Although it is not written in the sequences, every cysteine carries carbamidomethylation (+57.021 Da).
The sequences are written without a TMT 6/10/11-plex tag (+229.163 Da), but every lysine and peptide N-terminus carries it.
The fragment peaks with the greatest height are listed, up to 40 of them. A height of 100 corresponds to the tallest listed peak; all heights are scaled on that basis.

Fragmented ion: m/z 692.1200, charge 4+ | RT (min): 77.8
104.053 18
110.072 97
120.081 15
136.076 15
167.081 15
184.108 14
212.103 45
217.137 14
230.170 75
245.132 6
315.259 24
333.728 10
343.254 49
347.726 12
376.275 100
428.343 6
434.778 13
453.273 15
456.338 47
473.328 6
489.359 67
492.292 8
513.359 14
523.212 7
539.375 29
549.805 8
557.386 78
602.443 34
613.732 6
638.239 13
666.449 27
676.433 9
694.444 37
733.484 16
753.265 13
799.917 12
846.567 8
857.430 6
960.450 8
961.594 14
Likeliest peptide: IITHPNFNGNTLDNDIMLIK, carrying an aluminium ion in place of three protons (+23.958 Da) at an undetermined site
Est. probability: 0.90
Organism: Sus scrofa
Fragment assignments:
mz,ion
376.275,y1+
489.359,y2+
602.443,y3+
733.484,y4+
846.567,y5+
961.594,y6+
857.430,y13++
343.254,b1+
456.338,b2+
557.386,b3+
694.444,b4+
347.726,b4++
453.273,b6++
960.450,b15++
539.375,b3-H2O+
676.433,b4-H2O+
315.259,a1+
428.343,a2+
666.449,a4+
184.108,internal PN-CO
212.103,internal PN
217.137,internal IM-CO
245.132,internal IM
104.053,immonium M
110.072,immonium H
120.081,immonium F
230.170,tag ion

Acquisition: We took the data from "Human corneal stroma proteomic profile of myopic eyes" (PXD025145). The material is from Homo sapiens. Cross-sectional case-control study comparing the corneal stroma proteome of eyes with low versus high myopia, using lenticules removed during small incision lenticule extraction surgery. Nine eyes per group were pooled into three mixtures per group, labelled with TMT and analysed together in one multiplex split into fractions; key proteins were validated by PRM. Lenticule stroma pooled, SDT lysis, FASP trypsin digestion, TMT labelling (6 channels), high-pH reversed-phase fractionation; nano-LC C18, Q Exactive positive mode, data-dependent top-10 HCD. Conditions of this sample: run type: fraction series; material: corneal stroma tissue (surgical lenticule); clinical group: myopia; tmt channels: low myopia (3 pools) and high myopia (3 pools); fraction: fraction 8. The peptides result from digestion with trypsin. Note that the data were acquired on Q Exactive with HCD fragmentation.